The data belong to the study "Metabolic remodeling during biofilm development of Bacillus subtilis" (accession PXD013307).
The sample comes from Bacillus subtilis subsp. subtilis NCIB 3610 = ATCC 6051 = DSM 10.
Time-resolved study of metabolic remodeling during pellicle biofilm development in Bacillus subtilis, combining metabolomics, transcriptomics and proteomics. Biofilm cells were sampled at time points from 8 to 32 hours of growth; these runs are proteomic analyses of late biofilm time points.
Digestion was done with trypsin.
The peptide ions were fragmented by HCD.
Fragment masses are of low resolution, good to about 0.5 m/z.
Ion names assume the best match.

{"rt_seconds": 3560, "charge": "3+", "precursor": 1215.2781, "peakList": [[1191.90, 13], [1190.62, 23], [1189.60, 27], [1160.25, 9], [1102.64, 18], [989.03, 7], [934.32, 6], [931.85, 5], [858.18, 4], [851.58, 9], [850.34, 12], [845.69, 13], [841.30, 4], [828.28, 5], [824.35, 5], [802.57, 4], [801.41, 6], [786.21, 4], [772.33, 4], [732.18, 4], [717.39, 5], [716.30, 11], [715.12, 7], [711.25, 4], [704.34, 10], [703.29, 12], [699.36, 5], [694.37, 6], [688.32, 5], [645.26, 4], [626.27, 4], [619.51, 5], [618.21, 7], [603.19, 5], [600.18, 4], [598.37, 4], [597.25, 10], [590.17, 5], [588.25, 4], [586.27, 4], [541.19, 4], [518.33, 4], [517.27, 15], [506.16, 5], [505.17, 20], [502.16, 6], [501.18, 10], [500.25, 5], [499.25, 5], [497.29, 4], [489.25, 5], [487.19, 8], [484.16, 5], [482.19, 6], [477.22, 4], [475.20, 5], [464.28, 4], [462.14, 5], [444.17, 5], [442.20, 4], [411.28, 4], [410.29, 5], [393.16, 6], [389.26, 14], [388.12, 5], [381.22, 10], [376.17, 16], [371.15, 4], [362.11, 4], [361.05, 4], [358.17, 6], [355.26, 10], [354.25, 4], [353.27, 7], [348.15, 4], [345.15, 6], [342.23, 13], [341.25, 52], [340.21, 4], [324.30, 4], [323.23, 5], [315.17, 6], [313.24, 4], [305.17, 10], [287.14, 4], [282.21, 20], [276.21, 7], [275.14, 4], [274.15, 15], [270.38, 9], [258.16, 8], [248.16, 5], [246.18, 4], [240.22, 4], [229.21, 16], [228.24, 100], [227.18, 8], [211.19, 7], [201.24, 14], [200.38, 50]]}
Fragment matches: 276.21 -> y2, 389.26 -> y3, 517.27 -> y4, 703.29 -> y5, 850.34 -> y6, 1189.60 -> y9, 228.24 -> b2, 341.25 -> b3, 501.18 -> b4, 588.25 -> b5, 645.26 -> b6, 716.30 -> b7, 258.16 -> y2-18, 499.25 -> y4-18, 500.25 -> y4-17, 484.16 -> b4-17, 313.24 -> a3, 518.33 -> y4 iso1, 717.39 -> b7 iso1, 1190.62 -> y9 iso1
Interpretation: NIIC(cam)SGAEPLAVTDNLNFGNPEKPEIFWQIEK
Probability correct: 99%
Lower-ranked matches: nothing close
Mods: carbamidomethylation on C4 | Molecular formula: C164H251N41O51S | Matched intensity: 36% | Backbone bonds with an ion: 12 of 31 | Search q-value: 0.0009